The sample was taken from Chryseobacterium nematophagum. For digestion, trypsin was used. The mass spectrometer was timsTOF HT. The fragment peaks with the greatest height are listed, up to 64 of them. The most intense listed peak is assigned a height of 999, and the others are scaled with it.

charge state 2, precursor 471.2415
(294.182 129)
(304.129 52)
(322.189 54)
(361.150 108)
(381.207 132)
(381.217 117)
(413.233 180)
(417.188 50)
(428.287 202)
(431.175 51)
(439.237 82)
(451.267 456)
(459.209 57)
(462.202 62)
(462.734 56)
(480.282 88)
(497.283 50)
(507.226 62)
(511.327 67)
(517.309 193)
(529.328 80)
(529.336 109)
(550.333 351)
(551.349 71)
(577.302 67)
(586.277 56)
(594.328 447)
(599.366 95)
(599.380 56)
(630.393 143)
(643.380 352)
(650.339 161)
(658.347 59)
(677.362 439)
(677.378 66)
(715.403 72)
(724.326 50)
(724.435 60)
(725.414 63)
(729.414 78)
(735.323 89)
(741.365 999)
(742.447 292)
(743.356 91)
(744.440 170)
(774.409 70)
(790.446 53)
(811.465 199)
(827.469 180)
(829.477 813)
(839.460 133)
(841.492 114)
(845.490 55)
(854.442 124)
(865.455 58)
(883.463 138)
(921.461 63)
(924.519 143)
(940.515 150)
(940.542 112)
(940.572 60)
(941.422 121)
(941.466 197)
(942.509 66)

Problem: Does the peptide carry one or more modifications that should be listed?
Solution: Yes: oxidation on M3.

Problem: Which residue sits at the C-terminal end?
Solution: Lysine [K].

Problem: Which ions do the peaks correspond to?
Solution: 294.182 y2, 381.217 y3, 462.202 b4, 462.734 precursor-NH3++, 480.282 y4, 577.302 y5-NH3, 594.328 y5, 677.362 y6-CH4SO, 724.326 y6-NH3, 741.365 y6, 790.446 y7-CH4SO, 854.442 y7

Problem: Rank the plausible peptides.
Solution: SLM[+15.9949]NVSFK (very strong, 99%)
Probably co-isolated: ISVNTPIAK (2+), giving 428.287 y4, 529.336 y5, 643.380 y6, 742.447 y7, 829.477 y8